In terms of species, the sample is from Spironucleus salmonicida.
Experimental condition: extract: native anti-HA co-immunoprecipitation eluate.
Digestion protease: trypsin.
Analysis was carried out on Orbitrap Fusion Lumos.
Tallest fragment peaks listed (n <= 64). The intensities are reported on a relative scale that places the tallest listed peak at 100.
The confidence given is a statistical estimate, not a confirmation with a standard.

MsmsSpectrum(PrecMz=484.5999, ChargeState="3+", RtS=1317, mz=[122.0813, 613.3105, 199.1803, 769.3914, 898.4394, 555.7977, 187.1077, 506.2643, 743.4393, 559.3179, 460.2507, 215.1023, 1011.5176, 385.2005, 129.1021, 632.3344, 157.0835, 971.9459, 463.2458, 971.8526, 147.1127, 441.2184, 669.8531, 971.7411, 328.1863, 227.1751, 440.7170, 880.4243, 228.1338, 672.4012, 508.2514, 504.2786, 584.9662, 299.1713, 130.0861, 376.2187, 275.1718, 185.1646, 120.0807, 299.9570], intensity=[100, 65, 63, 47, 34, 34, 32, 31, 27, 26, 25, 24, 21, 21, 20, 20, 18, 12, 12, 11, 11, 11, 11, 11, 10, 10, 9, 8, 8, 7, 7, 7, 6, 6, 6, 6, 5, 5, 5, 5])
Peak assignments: 613.3105: y11++, 199.1803: a2+, 769.3914: y7+, 898.4394: y8+, 555.7977: y10++, 187.1077: int(DV-CO), 506.2643: y9++, 215.1023: int(DV), 1011.5176: y9+, 385.2005: y7++, 129.1021: y1-H2O+, 632.3344: y6+, 147.1127: y1+, 669.8531: y12++, 328.1863: int(LDV), 227.1751: b2+, 440.7170: y8-H2O++, 880.4243: y8-H2O+, 508.2514: int(IEHQ), 504.2786: y5+, 130.0861: y1-NH3+, 376.2187: y4+, 275.1718: y3+
Rank 1: LLDVIEHQQTGAK, 0.99
Molecular formula: C63H106N18O21; Calculated mass: 1450.7780 Da; Mass error: -0.1 ppm; Intensity explained: 63%; Bonds covered: 11 of 12; Precursor neutral mass: 1450.778 Da